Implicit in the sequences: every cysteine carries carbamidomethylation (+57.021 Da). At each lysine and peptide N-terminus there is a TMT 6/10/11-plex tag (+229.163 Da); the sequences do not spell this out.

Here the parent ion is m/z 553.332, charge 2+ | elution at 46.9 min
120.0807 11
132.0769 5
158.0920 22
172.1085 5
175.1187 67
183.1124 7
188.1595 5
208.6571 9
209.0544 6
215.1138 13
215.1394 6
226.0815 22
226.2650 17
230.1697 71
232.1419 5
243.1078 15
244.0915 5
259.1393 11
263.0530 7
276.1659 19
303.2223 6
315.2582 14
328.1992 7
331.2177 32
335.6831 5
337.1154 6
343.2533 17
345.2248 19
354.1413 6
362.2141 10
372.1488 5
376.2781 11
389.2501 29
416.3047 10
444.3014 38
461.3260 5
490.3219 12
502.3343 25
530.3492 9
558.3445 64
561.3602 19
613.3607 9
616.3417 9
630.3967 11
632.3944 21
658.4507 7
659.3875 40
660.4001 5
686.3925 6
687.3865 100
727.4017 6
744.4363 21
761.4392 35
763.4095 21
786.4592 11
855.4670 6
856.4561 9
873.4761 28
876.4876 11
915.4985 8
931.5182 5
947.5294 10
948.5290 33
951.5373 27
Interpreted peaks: [(120.08, "immonium F"), (158.09, "y1-NH3"), (175.12, "y1"), (215.11, "y2-NH3"), (230.17, "intact tag"), (232.14, "y2"), (315.26, "a1"), (328.20, "y3-NH3"), (343.25, "b1"), (345.22, "y3"), (490.32, "b2"), (561.36, "b3"), (616.34, "y6"), (632.39, "b4"), (761.44, "b5"), (763.41, "y7")]
Proposed peptides:
1. LFAAELGR (0.99)
Calculated monoisotopic mass: 1104.6494 Da | Share of listed intensity explained: 32% | Cleavages seen: 7 of 7 | Precursor neutral mass: 1104.649 Da | Order not fixed by the main ion series: none

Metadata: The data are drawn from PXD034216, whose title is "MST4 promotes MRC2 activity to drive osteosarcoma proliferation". The sample derives from Homo sapiens. Sample conditions: strain: SaOS-2; material: osteosarcoma cells; tmt mix: MST4 overexpression and empty vector control, three replicates each. Protease used: trypsin. The peptide ions were fragmented by HCD; the mass spectrometer was Orbitrap Fusion.